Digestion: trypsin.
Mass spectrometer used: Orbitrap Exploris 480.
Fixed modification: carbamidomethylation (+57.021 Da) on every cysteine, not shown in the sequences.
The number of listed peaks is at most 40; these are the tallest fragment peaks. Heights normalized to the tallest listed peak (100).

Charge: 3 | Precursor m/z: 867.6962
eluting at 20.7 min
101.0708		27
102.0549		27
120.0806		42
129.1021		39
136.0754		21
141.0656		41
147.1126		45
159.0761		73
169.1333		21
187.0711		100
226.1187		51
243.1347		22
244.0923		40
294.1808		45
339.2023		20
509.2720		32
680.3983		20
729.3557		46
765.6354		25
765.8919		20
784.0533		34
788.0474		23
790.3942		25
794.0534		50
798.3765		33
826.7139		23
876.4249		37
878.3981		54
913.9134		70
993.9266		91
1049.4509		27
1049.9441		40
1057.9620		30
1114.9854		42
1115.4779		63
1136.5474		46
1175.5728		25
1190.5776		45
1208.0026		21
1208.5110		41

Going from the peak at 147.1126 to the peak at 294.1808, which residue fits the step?
For a gap of 147.0682, the match is phenylalanine (F), with residue mass 147.0684.

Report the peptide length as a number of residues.
Residues: 23.

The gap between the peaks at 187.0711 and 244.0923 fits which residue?
The difference is 57.0212, which corresponds to glycine (G), residue mass 57.0215.

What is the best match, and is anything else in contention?
GEGENQCACSSREPYFGYSGAFK (0.99)

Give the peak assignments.
147.1126	y_1
294.1808	y_2
509.2720	y_5
729.3557	y_7
876.4249	y_8
1136.5474	y_10
798.3765	y_14++
878.3981	y_15++
913.9134	y_16++
993.9266	y_17++
1057.9620	y_18++
1114.9854	y_19++
1208.0026	y_21++
187.0711	b_2
244.0923	b_3
129.1021	y_1-H2O
1049.4509	y_18-NH3++
159.0761	a_2
101.0708	immonium Q
102.0549	immonium E
120.0806	immonium F
136.0754	immonium Y
1049.9441	y_18-NH3++ isotope
1115.4779	y_19++ isotope
1208.5110	y_21++ isotope

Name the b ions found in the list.
b2 and b3.

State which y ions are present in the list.
y1, y2, y5, y7, y8, y10, y14, y15, y16, y17, y18, y19 and y21.

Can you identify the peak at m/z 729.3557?
The peak at m/z 729.3557 is y_7: the last 7 residues (GYSGAFK), charge 1+.

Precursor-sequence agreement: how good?
Using the theoretical m/z of 867.6972, one obtains an error of -1.1 ppm.